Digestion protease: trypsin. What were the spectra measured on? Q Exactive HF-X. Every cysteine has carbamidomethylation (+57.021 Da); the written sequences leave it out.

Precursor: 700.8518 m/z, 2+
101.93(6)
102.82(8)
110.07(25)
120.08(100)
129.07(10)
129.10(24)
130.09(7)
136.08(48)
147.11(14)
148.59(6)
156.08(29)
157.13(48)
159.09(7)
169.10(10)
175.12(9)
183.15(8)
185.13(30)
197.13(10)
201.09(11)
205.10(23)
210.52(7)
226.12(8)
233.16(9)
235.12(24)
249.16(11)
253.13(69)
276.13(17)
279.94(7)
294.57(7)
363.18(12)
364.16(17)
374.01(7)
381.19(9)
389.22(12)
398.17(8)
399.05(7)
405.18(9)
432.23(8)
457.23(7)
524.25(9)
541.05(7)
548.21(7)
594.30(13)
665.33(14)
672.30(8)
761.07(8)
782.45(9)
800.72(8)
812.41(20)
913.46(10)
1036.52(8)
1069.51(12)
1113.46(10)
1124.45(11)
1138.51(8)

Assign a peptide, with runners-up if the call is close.
1. ALFGAEFANVQPH | firm

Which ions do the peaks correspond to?
110.07 imm H
120.08 imm F
129.07 internal GA
156.08 y1
157.13 a2
185.13 b2
201.09 internal AE
205.10 internal FG
226.12 internal QP
235.12 y2-H2O
253.13 y2
276.13 internal FGA
363.18 y3-H2O
364.16 y3-NH3
381.19 y3
389.22 b4
405.18 internal FGAE
432.23 internal FANV
594.30 y5
665.33 y6
812.41 y7
1069.51 y10